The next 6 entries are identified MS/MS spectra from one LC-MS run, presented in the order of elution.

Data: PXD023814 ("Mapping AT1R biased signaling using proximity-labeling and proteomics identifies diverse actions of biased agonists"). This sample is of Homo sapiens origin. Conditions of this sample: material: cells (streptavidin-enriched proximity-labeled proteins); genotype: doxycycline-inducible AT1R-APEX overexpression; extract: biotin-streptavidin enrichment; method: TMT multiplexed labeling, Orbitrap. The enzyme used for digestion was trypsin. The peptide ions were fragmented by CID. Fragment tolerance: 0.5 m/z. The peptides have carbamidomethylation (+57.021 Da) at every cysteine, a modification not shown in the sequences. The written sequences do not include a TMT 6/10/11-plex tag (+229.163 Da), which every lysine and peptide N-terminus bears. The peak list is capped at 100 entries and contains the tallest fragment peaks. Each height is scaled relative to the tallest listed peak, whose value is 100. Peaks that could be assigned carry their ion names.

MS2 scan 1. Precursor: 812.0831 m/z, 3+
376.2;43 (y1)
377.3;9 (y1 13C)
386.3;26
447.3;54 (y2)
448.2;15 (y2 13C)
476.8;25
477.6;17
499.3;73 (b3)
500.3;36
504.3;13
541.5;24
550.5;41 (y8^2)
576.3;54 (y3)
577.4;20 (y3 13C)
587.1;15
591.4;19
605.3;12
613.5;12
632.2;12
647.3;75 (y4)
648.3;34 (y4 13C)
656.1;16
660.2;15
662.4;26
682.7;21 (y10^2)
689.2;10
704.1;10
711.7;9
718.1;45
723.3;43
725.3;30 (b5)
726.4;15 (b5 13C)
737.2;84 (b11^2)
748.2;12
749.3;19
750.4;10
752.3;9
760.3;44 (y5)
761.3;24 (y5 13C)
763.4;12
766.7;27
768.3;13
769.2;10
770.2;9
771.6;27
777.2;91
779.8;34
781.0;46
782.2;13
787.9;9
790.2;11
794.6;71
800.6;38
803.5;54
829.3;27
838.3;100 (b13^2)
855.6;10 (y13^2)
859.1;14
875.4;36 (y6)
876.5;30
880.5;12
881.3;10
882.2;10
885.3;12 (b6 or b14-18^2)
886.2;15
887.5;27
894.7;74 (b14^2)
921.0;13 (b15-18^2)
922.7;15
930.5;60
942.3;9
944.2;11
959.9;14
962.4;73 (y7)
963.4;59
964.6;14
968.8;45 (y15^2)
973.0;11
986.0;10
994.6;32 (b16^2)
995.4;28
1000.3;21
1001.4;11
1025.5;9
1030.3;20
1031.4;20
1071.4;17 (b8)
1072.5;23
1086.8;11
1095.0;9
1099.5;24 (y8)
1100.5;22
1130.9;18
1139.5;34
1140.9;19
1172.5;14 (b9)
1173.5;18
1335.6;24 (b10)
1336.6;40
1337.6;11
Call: GVIPECGETYHSDLAEAK
Confidence: 99%
Competing matches: none
Chemical formula: C100[13C]8H170N24[15N]2O35S | Monoisotopic mass: 2433.2252 Da | Precursor error: +0.9 ppm | Protein match: Ras GTPase-activating-like protein IQGAP1 (IQGAP1, P46940) | Species: Homo sapiens | Peptide ends: one end was not made by the enzyme

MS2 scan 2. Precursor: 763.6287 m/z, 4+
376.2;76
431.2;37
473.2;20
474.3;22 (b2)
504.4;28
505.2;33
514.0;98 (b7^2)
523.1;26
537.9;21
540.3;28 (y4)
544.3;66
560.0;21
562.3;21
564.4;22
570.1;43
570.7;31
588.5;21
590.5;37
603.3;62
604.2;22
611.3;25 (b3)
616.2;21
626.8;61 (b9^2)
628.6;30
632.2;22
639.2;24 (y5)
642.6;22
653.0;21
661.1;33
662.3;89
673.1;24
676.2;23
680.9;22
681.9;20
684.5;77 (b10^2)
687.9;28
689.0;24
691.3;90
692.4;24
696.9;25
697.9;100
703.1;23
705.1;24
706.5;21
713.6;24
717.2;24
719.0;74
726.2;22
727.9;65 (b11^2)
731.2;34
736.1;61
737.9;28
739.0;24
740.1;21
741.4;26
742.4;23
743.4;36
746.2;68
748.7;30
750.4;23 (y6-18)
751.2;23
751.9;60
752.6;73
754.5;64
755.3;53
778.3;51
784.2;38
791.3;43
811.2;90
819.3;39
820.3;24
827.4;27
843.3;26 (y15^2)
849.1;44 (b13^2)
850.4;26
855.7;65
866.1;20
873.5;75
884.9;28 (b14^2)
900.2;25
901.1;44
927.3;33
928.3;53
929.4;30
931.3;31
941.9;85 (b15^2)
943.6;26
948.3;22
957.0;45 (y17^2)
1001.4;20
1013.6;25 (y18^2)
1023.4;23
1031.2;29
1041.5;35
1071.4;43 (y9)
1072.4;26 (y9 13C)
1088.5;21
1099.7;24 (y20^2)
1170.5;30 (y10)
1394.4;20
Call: MIHDQGDLIDSIEANVESSEVHVER
Confidence: 99%
Competing matches: none
Chemical formula: C125[13C]4H208N35[15N]O47S | Monoisotopic mass: 3050.4818 Da | Precursor error: +1.3 ppm | Protein match: Syntaxin-12 (STX12, Q86Y82) | Species: Homo sapiens | Peptide ends: one end was not made by the enzyme

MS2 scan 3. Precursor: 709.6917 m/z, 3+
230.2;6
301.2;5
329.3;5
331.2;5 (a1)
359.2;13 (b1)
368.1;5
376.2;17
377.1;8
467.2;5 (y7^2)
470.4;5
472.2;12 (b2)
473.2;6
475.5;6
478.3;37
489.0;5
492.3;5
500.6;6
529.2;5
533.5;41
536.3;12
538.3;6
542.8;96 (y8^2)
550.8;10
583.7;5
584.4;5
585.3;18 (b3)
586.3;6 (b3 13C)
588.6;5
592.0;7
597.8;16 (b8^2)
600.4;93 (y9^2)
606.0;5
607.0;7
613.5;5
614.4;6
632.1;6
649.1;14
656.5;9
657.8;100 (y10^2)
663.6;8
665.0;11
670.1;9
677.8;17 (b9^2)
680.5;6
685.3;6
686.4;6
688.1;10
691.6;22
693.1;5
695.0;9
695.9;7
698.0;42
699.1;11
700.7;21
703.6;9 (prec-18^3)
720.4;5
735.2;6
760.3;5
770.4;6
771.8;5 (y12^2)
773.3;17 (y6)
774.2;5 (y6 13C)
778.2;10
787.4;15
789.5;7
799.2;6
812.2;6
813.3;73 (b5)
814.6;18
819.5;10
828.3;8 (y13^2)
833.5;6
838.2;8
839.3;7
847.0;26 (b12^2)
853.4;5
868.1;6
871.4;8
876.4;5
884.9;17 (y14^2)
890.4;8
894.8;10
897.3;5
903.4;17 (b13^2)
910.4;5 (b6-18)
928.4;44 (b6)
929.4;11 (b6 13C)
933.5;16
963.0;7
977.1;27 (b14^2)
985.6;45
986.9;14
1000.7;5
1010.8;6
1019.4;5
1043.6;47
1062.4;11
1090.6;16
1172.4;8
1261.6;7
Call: EIILDDDECPLQIFR plus a sodium ion in place of a proton (+21.982 Da), site not determined
Confidence: 90%
Competing matches: none
Protein match: Afadin (AFDN, P55196) | Species: Homo sapiens

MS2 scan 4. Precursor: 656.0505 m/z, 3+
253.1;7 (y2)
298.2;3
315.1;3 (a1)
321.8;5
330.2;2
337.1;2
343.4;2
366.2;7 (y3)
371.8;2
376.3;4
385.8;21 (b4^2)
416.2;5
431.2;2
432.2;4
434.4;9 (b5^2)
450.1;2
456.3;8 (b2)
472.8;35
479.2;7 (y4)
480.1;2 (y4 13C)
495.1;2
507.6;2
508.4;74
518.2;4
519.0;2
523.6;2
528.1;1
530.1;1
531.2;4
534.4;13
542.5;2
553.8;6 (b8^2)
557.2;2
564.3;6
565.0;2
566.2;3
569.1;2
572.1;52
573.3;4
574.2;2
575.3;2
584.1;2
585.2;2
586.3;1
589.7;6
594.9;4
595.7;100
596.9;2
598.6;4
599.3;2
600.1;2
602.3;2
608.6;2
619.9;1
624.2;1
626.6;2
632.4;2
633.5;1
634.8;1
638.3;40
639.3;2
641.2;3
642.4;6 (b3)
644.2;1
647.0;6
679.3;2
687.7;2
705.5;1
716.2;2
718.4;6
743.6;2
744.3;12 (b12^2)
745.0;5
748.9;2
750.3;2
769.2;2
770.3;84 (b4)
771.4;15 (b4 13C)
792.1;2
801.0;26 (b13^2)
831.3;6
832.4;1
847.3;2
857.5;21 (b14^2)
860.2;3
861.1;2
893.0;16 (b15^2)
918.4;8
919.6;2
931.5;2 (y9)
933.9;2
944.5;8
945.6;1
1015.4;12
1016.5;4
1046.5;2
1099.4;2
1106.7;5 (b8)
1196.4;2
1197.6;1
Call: LIWQPPAAPNGIILAY
Confidence: 90%
Competing matches: none
Chemical formula: C93[13C]4H149N20[15N]O22 | Monoisotopic mass: 1965.1291 Da | Precursor error: +0.3 ppm | Protein match: Protein sidekick-2 (SDK2, Q58EX2) | Species: Homo sapiens | Peptide ends: one end was not made by the enzyme

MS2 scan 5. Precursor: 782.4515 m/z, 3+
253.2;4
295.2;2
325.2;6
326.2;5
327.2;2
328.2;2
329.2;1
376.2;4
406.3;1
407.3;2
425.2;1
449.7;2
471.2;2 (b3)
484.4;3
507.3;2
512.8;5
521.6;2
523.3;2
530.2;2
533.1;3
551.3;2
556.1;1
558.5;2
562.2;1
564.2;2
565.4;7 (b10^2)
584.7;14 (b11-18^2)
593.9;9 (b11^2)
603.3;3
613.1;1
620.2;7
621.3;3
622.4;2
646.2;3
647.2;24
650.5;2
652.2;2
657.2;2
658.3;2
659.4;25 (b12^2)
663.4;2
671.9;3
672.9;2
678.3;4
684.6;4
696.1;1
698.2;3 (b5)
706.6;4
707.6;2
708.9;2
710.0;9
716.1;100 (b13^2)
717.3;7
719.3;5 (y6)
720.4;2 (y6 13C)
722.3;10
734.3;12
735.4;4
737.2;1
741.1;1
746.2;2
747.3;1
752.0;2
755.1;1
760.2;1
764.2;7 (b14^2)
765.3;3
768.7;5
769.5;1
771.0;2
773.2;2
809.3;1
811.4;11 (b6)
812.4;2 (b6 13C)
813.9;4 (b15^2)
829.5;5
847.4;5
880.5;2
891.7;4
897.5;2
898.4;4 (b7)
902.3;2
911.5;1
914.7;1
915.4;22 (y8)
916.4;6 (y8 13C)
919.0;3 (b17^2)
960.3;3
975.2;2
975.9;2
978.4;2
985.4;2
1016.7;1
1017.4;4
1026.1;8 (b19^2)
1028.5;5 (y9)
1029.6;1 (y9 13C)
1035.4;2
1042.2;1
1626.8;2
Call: GAILNISSGSGMLPVPLLTIY
Confidence: 90%
Competing matches: none
Chemical formula: C105[13C]4H182N23[15N]O30S | Monoisotopic mass: 2344.3279 Da | Precursor error: +2.0 ppm | Protein match: Very-long-chain 3-oxoacyl-CoA reductase (HSD17B12, Q53GQ0) | Species: Homo sapiens | Peptide ends: one end was not made by the enzyme

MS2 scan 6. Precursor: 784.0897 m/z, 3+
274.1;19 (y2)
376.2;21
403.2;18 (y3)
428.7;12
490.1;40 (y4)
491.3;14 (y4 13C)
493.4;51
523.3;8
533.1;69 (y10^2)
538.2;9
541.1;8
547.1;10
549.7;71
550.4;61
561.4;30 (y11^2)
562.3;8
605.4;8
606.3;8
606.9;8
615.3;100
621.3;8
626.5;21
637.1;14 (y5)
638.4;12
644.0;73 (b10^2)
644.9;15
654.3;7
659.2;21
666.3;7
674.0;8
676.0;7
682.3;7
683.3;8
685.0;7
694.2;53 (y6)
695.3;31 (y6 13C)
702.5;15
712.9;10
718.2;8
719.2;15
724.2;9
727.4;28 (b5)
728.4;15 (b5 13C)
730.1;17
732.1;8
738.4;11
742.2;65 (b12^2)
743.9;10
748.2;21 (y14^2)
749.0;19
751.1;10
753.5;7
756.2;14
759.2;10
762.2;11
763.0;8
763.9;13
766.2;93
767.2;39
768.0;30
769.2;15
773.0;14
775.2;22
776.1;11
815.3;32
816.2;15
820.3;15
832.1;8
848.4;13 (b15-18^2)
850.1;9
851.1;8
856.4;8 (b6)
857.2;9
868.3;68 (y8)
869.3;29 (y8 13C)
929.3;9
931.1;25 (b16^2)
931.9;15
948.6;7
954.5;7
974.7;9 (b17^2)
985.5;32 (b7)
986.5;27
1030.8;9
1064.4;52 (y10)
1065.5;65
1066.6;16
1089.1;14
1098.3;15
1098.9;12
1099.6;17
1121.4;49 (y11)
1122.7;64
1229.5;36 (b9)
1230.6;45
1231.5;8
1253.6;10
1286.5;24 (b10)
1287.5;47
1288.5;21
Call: LASILEELMGPVSSGFSEVR
Confidence: 99%
Competing matches: none
Chemical formula: C101[13C]4H173N24[15N]O33S | Monoisotopic mass: 2349.2453 Da | Precursor error: +0.8 ppm | Protein match: Protein Niban 1 (NIBAN1, Q9BZQ8) | Species: Homo sapiens | Peptide ends: one end was not made by the enzyme